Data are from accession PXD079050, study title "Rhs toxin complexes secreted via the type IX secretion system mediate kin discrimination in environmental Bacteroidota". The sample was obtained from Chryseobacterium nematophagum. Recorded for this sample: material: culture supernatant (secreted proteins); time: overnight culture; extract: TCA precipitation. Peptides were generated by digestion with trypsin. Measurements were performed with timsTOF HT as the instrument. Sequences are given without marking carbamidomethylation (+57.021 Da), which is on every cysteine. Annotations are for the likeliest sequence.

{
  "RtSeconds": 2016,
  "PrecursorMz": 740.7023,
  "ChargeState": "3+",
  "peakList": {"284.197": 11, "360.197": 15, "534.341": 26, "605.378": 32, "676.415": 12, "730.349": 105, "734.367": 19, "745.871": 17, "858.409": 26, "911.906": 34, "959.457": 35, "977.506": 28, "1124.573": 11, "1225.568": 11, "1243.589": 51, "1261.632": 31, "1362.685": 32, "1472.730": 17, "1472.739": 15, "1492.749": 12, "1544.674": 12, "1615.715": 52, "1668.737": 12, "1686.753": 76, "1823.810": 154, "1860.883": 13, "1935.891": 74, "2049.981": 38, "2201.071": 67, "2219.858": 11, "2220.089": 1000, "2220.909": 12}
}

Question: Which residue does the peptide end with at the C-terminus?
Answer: Arginine, R.

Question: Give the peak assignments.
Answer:
  284.197 b3
  360.197 y4
  534.341 b5
  605.378 b6
  676.415 b7
  730.349 y8
  745.871 b14++
  858.409 y9
  959.457 y10
  977.506 b10
  1124.573 b11
  1225.568 y12-H2O
  1243.589 y12
  1261.632 b12
  1362.685 b13
  1472.730 b14-H2O
  1544.674 y15
  1615.715 y16
  1668.737 y17-H2O
  1686.753 y17
  1823.810 y18
  1860.883 b18
  2049.981 y20
  2220.089 precursor

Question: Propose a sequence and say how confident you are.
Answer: GLIIHAAADDFHTQPTGN(+0.98)AGGR
How sure: fairly confident
Close rivals: n/a

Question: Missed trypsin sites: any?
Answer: Count: 0.

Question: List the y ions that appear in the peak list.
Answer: y4, y8, y9, y10, y12, y15, y16, y17, y18 and y20.